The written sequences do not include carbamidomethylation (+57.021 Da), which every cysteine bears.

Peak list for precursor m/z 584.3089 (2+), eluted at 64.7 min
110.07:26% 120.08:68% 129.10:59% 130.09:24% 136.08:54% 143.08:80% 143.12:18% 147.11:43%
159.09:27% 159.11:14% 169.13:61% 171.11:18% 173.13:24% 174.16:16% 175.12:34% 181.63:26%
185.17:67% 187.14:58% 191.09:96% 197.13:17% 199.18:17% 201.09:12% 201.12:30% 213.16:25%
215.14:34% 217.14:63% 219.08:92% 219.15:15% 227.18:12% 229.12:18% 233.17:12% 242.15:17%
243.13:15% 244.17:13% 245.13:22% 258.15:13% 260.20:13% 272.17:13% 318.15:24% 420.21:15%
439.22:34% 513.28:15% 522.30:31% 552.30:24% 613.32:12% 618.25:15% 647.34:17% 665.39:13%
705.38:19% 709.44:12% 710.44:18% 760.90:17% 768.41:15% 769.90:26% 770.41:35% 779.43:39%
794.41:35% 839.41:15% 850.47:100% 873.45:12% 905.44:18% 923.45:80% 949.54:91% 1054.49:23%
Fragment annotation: 129.10 is y1-H2O | 130.09 is y1-NH3 | 136.08 is immonium Y | 147.11 is y1 | 191.09 is a2 | 219.08 is b2 | 258.15 is y2-H2O | 318.15 is b3 | 439.22 is y3 | 552.30 is y4 | 665.39 is y5 | 779.43 is y6 | 850.47 is y7 | 949.54 is y8
Candidate: SMVANLLYEK
Match confidence: 99%
Chemical formula: C52H86N12O16S | Share of listed intensity explained: 35% | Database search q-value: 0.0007 | Measured neutral mass: 1166.603 Da | Residues the ladder does not order: S1-M2, Y8-E9

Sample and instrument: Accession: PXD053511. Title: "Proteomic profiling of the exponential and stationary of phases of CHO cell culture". Source organism: Cricetulus griseus. Experimental condition: strain: CHO-K1GS (non-antibody producing); material: cell pellet; medium: CD FortiCHO with 4 mM L-glutamine; treatment: cycloheximide before harvest; dose: 100 µg/ml for 5 min; time: 96 h (exponential phase). The digesting enzyme was trypsin. Tandem mass spectra were obtained on Orbitrap Eclipse by means of HCD fragmentation.